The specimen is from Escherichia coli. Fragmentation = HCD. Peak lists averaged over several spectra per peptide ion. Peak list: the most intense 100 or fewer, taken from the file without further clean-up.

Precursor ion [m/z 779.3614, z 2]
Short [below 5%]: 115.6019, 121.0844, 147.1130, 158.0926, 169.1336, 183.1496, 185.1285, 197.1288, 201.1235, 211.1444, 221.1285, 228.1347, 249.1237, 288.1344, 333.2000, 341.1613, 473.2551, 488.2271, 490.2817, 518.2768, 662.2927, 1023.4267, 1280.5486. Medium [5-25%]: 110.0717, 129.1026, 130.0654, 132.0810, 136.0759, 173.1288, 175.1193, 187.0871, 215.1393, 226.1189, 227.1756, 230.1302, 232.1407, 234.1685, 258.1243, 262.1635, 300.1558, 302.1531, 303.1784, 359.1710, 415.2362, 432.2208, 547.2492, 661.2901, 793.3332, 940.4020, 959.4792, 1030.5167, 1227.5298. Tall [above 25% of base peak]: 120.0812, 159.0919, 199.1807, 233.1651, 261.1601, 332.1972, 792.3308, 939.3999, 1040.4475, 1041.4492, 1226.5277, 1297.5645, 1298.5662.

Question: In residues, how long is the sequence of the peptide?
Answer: 12 residues long.

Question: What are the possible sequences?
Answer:
* FIAWTFMNDEQR (0.99)

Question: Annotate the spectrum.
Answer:
y1: 175.12
y2: 303.18
y3: 432.22
y4: 547.25
y5: 661.29
y6: 792.33
y7: 939.40
y8: 1040.45
y9: 1226.53
y10: 1297.56
b2: 261.16
b3: 332.20
b4: 518.28
y1-NH3: 158.09
y8-NH3: 1023.43
y10-NH3: 1280.55
a2: 233.17
a4: 490.28
IA internal: 185.13
TF-CO internal: 221.13
AW-CO internal: 230.13
TF internal: 249.12
AW internal: 258.12
WT internal: 288.13
AWT-H2O internal: 341.16
AWT internal: 359.17
imm F: 120.08
imm W: 159.09
imm F M+1: 121.08
a2 M+1: 234.17
b2 M+1: 262.16
b3 M+1: 333.20
y5 M+1: 662.29
y6 M+1: 793.33
y7 M+1: 940.40
y8 M+1: 1041.45
y9 M+1: 1227.53
y10 M+1: 1298.57

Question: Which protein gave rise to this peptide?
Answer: Ribosomal RNA large subunit methyltransferase F (rlmF, P75782), residues 289 to 300.

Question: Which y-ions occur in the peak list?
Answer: y1, y2, y3, y4, y5, y6, y7, y8, y9 and y10.